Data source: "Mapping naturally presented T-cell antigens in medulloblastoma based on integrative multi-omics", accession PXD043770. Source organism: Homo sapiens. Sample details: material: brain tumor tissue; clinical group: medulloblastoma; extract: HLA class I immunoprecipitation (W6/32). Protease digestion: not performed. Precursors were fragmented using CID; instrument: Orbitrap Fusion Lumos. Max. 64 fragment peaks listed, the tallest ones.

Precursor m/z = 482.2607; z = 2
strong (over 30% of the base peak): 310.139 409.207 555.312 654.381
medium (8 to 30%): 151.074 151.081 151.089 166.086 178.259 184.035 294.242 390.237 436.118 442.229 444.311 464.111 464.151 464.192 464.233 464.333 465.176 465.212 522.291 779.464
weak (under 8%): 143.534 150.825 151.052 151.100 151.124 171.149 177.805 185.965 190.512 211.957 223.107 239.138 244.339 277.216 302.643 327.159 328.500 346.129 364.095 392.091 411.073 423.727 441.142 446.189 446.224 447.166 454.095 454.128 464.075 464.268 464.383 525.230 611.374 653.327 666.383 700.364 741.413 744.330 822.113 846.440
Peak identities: 166.086 is y1 +F, 223.107 is y2 +G, 310.139 is y3 +S, 409.207 is y4 +V, 522.291 is y5 +I, 442.229 is b4, 555.312 is b5 +I, 654.381 is b6 +V, 741.413 is b7 +S
Proposed peptides:
#1 DVVQIVSGF, very high, 99%
Modified residues: none
Elemental formula: C44H70N10O14
Intensity explained: 47%
Source protein: Protein FAM171A1 (FAM171A1, Q5VUB5)
Measured neutral mass: 962.507 Da